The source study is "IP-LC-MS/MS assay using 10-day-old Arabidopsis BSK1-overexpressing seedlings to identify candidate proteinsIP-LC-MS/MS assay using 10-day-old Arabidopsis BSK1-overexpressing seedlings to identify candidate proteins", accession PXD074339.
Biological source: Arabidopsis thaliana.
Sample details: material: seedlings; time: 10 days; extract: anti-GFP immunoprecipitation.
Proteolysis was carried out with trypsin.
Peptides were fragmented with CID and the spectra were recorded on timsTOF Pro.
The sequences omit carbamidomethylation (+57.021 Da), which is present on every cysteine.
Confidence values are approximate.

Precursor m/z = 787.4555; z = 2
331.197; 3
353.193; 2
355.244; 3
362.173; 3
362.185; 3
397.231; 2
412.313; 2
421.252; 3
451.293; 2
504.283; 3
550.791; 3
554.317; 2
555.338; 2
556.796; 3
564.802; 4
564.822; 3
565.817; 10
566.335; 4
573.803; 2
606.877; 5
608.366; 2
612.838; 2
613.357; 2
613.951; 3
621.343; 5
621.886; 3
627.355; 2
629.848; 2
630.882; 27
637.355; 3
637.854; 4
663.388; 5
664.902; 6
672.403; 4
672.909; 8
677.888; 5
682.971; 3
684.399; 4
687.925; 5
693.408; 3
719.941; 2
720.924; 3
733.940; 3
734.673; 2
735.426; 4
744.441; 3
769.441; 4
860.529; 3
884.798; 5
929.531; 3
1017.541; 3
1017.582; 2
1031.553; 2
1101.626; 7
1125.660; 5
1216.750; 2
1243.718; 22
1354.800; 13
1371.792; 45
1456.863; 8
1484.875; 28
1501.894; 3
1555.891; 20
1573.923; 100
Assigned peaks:
- y3 +QLA, 331.197
- y10++, 606.877
- b3 +VFD, 362.173
- b8, 1017.541
- b9++ +L, 565.817
- b10 +L, 1243.718
- b11 +Q, 1371.792
- b12 +L, 1484.875
- b10-H2O++, 613.357
- b11-NH3++, 677.888
- b12-H2O++, 733.940
- a12, 1456.863
Best hit: VFDIKREELLQLA - fairly high, 90%
Modifications: none | Theoretical neutral mass: 1572.8875 Da | Error: +5.7 ppm | Intensity explained: 30% | Cleavages seen: 6 of 12